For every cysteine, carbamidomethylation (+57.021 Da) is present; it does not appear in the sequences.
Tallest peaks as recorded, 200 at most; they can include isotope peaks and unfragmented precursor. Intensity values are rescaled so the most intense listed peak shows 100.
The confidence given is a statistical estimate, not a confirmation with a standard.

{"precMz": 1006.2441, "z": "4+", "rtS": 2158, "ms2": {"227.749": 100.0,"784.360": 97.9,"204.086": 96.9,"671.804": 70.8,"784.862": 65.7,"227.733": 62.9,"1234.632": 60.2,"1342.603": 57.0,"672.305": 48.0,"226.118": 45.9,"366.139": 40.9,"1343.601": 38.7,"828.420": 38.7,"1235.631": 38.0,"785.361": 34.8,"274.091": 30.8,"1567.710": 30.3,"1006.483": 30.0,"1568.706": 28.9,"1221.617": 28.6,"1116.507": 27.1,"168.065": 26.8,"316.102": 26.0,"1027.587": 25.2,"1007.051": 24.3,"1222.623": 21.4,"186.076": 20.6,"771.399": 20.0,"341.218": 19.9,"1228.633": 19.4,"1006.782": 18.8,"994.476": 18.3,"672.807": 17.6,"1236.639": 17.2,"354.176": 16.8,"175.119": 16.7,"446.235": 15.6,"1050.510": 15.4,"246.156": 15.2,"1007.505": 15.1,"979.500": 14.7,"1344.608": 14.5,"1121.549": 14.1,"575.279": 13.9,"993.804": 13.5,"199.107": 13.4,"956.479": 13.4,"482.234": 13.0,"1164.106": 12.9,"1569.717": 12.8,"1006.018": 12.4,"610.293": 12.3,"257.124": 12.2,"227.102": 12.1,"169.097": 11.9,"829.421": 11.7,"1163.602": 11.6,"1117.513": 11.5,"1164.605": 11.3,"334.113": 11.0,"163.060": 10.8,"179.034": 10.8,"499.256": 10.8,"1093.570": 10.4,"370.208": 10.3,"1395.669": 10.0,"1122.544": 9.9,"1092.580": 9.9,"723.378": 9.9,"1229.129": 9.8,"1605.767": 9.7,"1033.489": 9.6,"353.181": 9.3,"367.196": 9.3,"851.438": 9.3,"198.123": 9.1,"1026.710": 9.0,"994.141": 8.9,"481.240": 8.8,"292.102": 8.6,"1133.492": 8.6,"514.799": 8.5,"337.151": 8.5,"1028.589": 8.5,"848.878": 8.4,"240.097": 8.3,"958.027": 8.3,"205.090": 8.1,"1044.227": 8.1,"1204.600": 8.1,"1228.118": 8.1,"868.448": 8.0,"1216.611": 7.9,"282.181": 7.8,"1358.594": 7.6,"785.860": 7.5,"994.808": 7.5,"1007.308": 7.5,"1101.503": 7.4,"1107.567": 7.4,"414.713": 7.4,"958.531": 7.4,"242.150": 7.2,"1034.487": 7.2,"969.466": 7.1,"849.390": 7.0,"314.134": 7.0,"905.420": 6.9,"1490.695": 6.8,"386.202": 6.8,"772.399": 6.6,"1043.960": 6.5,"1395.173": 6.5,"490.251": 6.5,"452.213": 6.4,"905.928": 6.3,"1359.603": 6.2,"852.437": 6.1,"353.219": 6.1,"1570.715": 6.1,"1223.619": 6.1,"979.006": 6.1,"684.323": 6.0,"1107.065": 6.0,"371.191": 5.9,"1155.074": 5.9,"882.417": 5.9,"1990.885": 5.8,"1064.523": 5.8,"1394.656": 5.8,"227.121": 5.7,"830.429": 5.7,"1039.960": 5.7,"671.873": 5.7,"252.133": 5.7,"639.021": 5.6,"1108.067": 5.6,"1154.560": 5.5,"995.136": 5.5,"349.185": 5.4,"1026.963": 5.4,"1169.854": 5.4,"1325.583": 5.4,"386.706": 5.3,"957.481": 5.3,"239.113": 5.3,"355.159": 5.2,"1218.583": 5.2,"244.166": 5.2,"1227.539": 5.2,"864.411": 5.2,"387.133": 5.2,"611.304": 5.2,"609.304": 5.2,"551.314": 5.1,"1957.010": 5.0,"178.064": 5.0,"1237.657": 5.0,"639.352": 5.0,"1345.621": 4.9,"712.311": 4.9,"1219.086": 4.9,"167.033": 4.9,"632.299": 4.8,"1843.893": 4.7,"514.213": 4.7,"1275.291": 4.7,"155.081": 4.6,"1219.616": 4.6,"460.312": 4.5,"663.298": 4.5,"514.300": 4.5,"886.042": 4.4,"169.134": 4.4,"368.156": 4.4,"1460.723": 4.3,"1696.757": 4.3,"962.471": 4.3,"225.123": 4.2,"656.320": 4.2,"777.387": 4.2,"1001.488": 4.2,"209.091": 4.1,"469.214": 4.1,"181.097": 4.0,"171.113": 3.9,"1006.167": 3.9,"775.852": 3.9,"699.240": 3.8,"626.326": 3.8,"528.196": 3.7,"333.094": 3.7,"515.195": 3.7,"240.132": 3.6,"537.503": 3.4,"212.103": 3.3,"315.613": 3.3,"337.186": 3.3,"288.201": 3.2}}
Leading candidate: IAPAPTPTDAEGLPQQQQLQQLEPQPECQGPVEAEAR
How sure: 0.99
Modified residues: only the fixed ones
Molecular formula: C171H273N49O61S
Calculated mass: 4020.9487 Da
Intensity explained: 44%
Order not fixed by the main ion series: I1-P3, P5-T6, P7-E11, P14-L19, P24-Q25, P26-E27, P31-V32, A34-E35
Annotation:
- y_1, 175.119
- y_2, 246.156
- y_4, 446.235
- y_5, 575.279
- y_7, 771.399
- y_7++, 386.202
- y_8, 828.420
- y_8++, 414.713
- y_9, 956.479
- y_10, 1116.507
- y_12, 1342.603
- y_12++, 671.804
- y_14, 1567.710
- y_14++, 784.360
- y_15, 1696.757
- y_15++, 848.878
- y_16++, 905.420
- y_18++, 1033.489
- y_24++, 1394.656
- b_3, 282.181
- b_4, 353.219
- b_6, 551.314
- b_11, 1064.523
- b_12, 1121.549
- b_13, 1234.632
- b_19, 1957.010
- y_11-H2O, 1227.539
- y_12-NH3, 1325.583
- y_12-NH3++, 663.298
- y_14-NH3++, 775.852
- b_13-H2O, 1216.611
- int. APA, 240.132
- int. PTD, 314.134
- int. EPQ-H2O, 337.151
- int. APAP, 337.186
- int. QLE-H2O, 353.181
- int. PQQ, 354.176
- int. EPQ, 355.159
- int. PAPT, 367.196
- int. QQL, 370.208
- int. QLE, 371.191
- int. PEC, 387.133
- int. EPQP, 452.213
- int. PQQQ, 482.234
- int. PTDAE, 514.213
- int. QPEC, 515.195
- int. PQQQQ, 610.293
- int. PQQQQL, 723.378
- y_7++ iso1, 386.706
- y_12++ iso1, 672.305
- y_12++ iso2, 672.807
- y_7 iso1, 772.399
- y_14++ iso1, 784.862
- y_14++ iso2, 785.361
- y_14++ iso3, 785.860
- y_8 iso1, 829.421
- y_8 iso2, 830.429
- y_16++ iso1, 905.928
- y_9 iso1, 957.481
- y_10 iso1, 1117.513
- b_12 iso1, 1122.544
- b_13 iso1, 1235.631
- b_13 iso2, 1236.639
- y_12 iso1, 1343.601
- y_12 iso2, 1344.608
- y_12 iso3, 1345.621
- y_14 iso1, 1568.706
- y_14 iso2, 1569.717
- y_14 iso3, 1570.715

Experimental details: Digestion was done with trypsin. The data were collected using HCD fragmentation.